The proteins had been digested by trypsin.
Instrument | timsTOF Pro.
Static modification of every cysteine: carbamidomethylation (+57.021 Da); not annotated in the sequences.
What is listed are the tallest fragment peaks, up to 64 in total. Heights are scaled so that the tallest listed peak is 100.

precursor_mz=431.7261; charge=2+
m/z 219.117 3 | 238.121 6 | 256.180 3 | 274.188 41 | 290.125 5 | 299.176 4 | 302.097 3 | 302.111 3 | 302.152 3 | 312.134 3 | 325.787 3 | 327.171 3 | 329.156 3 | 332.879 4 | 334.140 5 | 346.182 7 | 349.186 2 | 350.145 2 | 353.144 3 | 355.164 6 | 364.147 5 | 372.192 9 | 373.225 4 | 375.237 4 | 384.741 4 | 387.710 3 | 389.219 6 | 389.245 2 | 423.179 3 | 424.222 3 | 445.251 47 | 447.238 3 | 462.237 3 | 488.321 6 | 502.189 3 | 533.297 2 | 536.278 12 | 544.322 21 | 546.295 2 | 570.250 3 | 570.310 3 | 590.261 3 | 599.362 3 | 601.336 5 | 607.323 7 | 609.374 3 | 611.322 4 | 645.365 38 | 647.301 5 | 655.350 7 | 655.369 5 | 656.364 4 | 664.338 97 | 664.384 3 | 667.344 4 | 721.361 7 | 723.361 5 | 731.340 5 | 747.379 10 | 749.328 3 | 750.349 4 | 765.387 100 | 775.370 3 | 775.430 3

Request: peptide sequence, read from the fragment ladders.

Given a precursor m/z of 431.7261 and a charge of 2+, the neutral mass equals 861.438 Da.

y series from the C-terminal end, starting value H2O + H+ (19.018):
y2 274.188: +255.170 = a gap that fits R + V (order open)
y3 389.219: +115.031 = D
y4 536.278: +147.059 = F
y5 607.323: +71.045 = A
y6 664.338: +57.015 = G
y7 765.387: +101.049 = T
MH+ minus the last y ion: 97.06 = P

That gives PTGAFD<gap 255.170>; these steps do not settle the rest.

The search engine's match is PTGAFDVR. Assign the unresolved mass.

- VR: calculated 255.170, observed 255.170
The peptide's calculated mass is 861.434 Da.

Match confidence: very high
Marked peaks: b3-H2O = 238.121, y2 = 274.188, b4 = 327.171, AFD internal = 334.140, y3-NH3 = 372.192, y3 = 389.219, y4 = 536.278, y5 = 607.323, y6 = 664.338, y7-H2O = 747.379, y7 = 765.387